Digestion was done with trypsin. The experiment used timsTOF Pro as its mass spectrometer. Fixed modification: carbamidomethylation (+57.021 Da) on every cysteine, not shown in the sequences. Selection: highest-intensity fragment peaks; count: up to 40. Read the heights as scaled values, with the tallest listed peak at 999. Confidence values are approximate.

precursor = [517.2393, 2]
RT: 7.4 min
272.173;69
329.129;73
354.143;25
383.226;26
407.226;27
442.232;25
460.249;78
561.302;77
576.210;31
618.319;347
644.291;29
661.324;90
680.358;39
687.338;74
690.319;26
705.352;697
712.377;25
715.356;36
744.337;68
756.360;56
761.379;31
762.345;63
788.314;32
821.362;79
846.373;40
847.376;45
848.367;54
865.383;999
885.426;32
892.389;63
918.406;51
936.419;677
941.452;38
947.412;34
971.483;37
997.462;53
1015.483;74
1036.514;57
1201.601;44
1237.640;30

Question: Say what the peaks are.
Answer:
272.17 → y2 +PR
460.25 → y4 +ST
561.30 → y5 +T
618.32 → y6 +G
705.35 → y7 +S
865.38 → y8 +C
936.42 → y9 +A
329.13 → b3 +PAC
687.34 → y7-H2O
847.38 → y8-H2O
848.37 → y8-NH3
918.41 → y9-H2O

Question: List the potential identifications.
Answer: PACSGTSTPR
Reliability: 0.99

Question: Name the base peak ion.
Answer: mz=865.383; ion=y8; description=the last 8 residues (CSGTSTPR), charge 1+

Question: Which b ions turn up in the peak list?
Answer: b3.

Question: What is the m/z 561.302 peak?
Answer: Peak m/z 561.302 -> y5: the last 5 residues (TSTPR), charge 1+.